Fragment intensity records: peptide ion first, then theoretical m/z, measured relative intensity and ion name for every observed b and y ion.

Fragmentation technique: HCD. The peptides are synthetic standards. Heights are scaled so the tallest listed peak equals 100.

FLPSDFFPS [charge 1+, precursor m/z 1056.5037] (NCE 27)
BEGIN PEAKS
203.103 46 (y2)
261.160 11 (b2)
350.171 35 (y3)
358.213 2 (b3)
445.245 2 (b4)
560.271 17 (b5)
707.340 76 (b6)
796.351 93 (y7)
854.408 100 (b7)
909.435 2 (y8)
951.461 4 (b8)
END PEAKS

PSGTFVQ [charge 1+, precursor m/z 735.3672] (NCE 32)
BEGIN PEAKS
147.076 43 (y1)
185.092 25 (b2)
242.114 37 (b3)
246.145 37 (y2)
343.161 81 (b4)
490.230 100 (b5)
589.298 75 (b6)
END PEAKS

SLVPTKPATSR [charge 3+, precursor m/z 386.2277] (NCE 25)
BEGIN PEAKS
201.123 43 (b2)
266.148 3 (y5^2+)
300.192 4 (b3)
330.195 9 (y6^2+)
363.199 1 (y3)
380.719 4 (y7^2+)
429.246 100 (y8^2+)
434.236 2 (y4)
478.780 30 (y9^2+)
531.289 54 (y5)
659.383 8 (y6)
760.431 8 (y7)
857.484 1 (y8)
END PEAKS

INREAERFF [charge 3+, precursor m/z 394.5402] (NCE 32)
BEGIN PEAKS
166.086 45 (y1)
228.134 8 (b2)
313.155 4 (y2)
435.233 4 (b7^2+)
469.256 8 (y3)
477.743 7 (y7^2+)
534.765 100 (y8^2+)
598.298 8 (y4)
669.336 13 (y5)
798.378 11 (y6)
END PEAKS

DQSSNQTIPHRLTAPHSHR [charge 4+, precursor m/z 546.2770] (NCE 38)
BEGIN PEAKS
175.119 26 (y1)
244.093 19 (b2)
268.638 2 (y4^2+)
312.178 3 (y2)
317.164 7 (y5^2+)
331.125 2 (b3)
352.683 1 (y6^2+)
399.210 9 (y3)
436.906 20 (y11^3+)
474.601 2 (y12^3+)
536.269 6 (y4)
537.799 6 (y9^2+)
606.329 10 (y10^2+)
633.322 12 (y5)
654.855 100 (y11^2+)
689.347 4 (b12^2+)
704.359 5 (y6)
711.397 15 (y12^2+)
761.921 24 (y13^2+)
805.406 3 (y7)
825.950 8 (y14^2+)
882.972 5 (y15^2+)
918.490 5 (y8)
END PEAKS

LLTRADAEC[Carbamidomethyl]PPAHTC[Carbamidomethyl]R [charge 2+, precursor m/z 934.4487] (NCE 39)
BEGIN PEAKS
175.119 38 (y1)
227.175 36 (b2)
335.150 23 (y2)
436.197 32 (y3)
484.324 38 (b4)
555.361 20 (b5)
670.388 99 (b6)
821.365 45 (y14^2+)
838.399 100 (y7)
870.468 56 (b8)
998.430 52 (y8)
1030.499 58 (b9)
1198.509 71 (y10)
1313.536 31 (y11)
1384.573 31 (y12)
END PEAKS

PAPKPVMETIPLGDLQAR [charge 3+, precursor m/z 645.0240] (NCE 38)
BEGIN PEAKS
169.097 14 (b2)
175.119 8 (y1)
246.156 2 (y2)
374.215 2 (y3)
394.245 3 (b4)
425.728 2 (b8^2+)
435.246 13 (y8^2+)
476.252 2 (b9^2+)
487.299 34 (y4)
590.366 4 (b6)
602.326 5 (y5)
659.347 45 (y6)
721.407 3 (b7)
772.431 29 (y7)
850.449 4 (b8)
869.484 100 (y8)
951.497 12 (b9)
982.568 2 (y9)
1064.581 3 (b10)
1083.616 2 (y10)
END PEAKS

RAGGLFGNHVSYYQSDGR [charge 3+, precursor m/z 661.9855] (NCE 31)
BEGIN PEAKS
175.119 7 (y1)
232.140 41 (y2)
347.167 4 (y3)
434.199 4 (y4)
455.272 5 (b5)
455.736 81 (b9^2+)
505.270 24 (b10^2+)
548.786 15 (b11^2+)
562.258 8 (y5)
602.341 5 (b6)
606.276 6 (y10^2+)
630.318 9 (b12^2+)
659.362 11 (b7)
711.849 3 (b13^2+)
725.321 17 (y6)
773.405 77 (b8)
775.879 3 (b14^2+)
876.908 6 (b16^2+)
888.385 19 (y7)
910.464 13 (b9)
975.417 100 (y8)
1074.485 26 (y9)
1699.782 1 (y15)
END PEAKS

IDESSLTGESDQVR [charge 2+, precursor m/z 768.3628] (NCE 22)
BEGIN PEAKS
175.119 12 (y1)
229.118 15 (b2)
274.187 6 (y2)
358.161 16 (b3)
402.246 6 (y3)
445.193 12 (b4)
517.273 9 (y4)
532.225 15 (b5)
589.786 3 (y11^2+)
604.305 31 (y5)
645.309 28 (b6)
654.307 19 (y12^2+)
711.821 6 (y13^2+)
733.348 15 (y6)
746.357 18 (b7)
790.369 100 (y7)
803.378 4 (b8)
891.417 100 (y8)
932.421 8 (b9)
1004.501 27 (y9)
1019.453 2 (b10)
1091.533 21 (y10)
1134.480 2 (b11)
1178.565 17 (y11)
1262.538 2 (b12)
1307.607 5 (y12)
1361.607 4 (b13)
1422.634 3 (y13)
END PEAKS

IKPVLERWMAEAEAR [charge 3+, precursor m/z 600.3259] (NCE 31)
BEGIN PEAKS
175.119 3 (y1)
242.186 6 (b2)
246.156 7 (y2)
446.236 2 (y4)
560.272 2 (y9^2+)
624.793 2 (y10^2+)
646.315 1 (y6)
681.335 10 (y11^2+)
730.869 5 (y12^2+)
779.396 100 (y13^2+)
843.443 1 (y14^2+)
END PEAKS

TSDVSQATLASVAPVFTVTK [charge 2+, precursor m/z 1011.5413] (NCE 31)
BEGIN PEAKS
147.113 5 (y1)
189.087 7 (b2)
248.160 16 (y2)
304.114 72 (b3)
347.229 13 (y3)
403.182 23 (b4)
448.277 28 (y4)
490.214 11 (b5)
595.345 38 (y5)
618.273 8 (b6)
689.310 19 (b7)
694.413 2 (y6)
790.358 7 (b8)
791.466 100 (y7)
862.503 75 (y8)
903.442 4 (b9)
961.572 27 (y9)
974.479 5 (b10)
1048.604 65 (y10)
1119.641 80 (y11)
1160.579 2 (b12)
1232.725 31 (y12)
1333.773 38 (y13)
1404.810 23 (y14)
1532.868 4 (y15)
1619.900 10 (y16)
END PEAKS

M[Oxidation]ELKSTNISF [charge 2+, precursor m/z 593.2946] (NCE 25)
BEGIN PEAKS
166.086 34 (y1)
253.118 100 (y2)
277.085 9 (b2)
366.202 3 (y3)
390.169 10 (b3)
410.697 19 (b7^2+)
467.239 27 (b8^2+)
480.245 1 (y4)
510.755 44 (b9^2+)
518.264 3 (b4)
605.296 3 (b5)
706.344 3 (b6)
796.420 6 (y7)
820.387 52 (b7)
909.504 8 (y8)
933.471 62 (b8)
1020.503 13 (b9)
1038.547 1 (y9)
END PEAKS

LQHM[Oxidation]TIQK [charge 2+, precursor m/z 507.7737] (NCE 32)
BEGIN PEAKS
147.113 39 (y1)
242.150 35 (b2)
275.171 10 (y2)
379.209 16 (b3)
387.202 60 (y6^2+)
451.232 10 (y7^2+)
489.303 13 (y4)
627.292 15 (b5)
636.339 11 (y5)
740.376 11 (b6)
773.397 100 (y6)
END PEAKS